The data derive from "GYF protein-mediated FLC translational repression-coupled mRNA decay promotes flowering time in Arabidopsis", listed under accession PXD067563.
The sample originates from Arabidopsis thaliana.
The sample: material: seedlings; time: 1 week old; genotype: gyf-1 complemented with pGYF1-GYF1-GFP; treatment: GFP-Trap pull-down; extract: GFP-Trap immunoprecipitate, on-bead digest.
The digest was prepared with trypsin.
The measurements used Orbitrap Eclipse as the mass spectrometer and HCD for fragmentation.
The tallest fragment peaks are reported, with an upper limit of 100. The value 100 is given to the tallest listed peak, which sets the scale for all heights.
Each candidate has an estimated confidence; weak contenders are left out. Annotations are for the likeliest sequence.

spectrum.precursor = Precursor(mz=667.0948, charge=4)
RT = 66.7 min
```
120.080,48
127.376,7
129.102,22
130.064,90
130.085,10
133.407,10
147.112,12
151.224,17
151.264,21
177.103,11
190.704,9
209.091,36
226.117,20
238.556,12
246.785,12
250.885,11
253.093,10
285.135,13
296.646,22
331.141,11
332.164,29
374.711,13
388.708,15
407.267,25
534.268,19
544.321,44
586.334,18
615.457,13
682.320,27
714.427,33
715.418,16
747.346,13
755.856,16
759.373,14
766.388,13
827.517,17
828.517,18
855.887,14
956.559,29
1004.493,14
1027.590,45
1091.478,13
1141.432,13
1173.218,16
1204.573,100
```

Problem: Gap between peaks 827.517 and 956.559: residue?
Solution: Delta = 129.042; match: glutamate (E) (residue mass 129.043).

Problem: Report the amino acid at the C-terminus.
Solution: K = lysine.

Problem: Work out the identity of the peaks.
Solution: immonium F 120.080 | y1-H2O 129.102 | y1-NH3 130.085 | y1 147.112 | b2-NH3 226.117 | DH internal 253.093 | HF internal 285.135 | b5²⁺ 296.646 | b6²⁺ 332.164 | b7²⁺ 388.708 | y3 407.267 | PDHAL internal 534.268 | y4 544.321 | b13²⁺ 682.320 | y6 714.427 | b14-NH3²⁺ 747.346 | b14²⁺ 755.856 | b7-NH3 759.373 | y14²⁺ 766.388 | y7 827.517 | y7 iso1 828.517 | y8 956.559 | y9 1027.590

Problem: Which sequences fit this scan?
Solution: {"NKPDHALVQMGDGFQAELAVHFLK": 0.99}

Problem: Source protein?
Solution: Polypyrimidine tract-binding protein homolog 3 (At1g43190, Q6ICX4), residues 280 to 303; the same sequence is also encoded elsewhere (other genes: 4).

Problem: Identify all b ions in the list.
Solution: b5, b6, b7, b13 and b14.

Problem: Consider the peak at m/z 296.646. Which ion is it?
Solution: The peak at m/z 296.646 is b5²⁺: the first 5 residues (NKPDH), charge 2+.